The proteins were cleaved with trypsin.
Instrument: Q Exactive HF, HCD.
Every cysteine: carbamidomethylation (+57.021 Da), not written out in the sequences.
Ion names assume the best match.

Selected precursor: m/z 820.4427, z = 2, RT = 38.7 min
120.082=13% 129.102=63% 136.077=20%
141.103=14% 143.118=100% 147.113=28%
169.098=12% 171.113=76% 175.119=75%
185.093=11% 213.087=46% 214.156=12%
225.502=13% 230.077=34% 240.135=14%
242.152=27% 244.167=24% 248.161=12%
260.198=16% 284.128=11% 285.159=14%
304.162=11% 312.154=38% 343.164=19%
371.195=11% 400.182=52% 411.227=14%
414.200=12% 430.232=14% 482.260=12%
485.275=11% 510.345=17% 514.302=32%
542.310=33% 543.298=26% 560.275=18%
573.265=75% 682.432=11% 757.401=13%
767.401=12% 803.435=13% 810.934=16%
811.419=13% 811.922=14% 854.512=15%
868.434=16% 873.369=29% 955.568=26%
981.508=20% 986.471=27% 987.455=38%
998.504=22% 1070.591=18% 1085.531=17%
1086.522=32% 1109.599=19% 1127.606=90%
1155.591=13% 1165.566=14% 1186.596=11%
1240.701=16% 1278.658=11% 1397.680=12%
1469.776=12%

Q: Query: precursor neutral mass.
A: Multiplying (m/z − 1.00728) by 2 gives a neutral mass of 1638.871 Da.

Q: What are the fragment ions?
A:
147.11 → y1
260.20 → y2
510.35 → y4
682.43 → y6
854.51 → y8
955.57 → y9
1070.59 → y10
1127.61 → y11
1240.70 → y12
1469.78 → y14
171.11 → b2
285.16 → b3
400.18 → b4
129.10 → y1-H2O
1109.60 → y11-H2O
143.12 → a2
811.42 → p-H2O++
811.92 → p-NH3++
343.16 → internal-NDL

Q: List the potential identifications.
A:
1. AVNDLGDTATTAHLLK: 90%

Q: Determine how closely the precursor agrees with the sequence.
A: The m/z should be 820.4361 in theory, so the error is +8.0 ppm.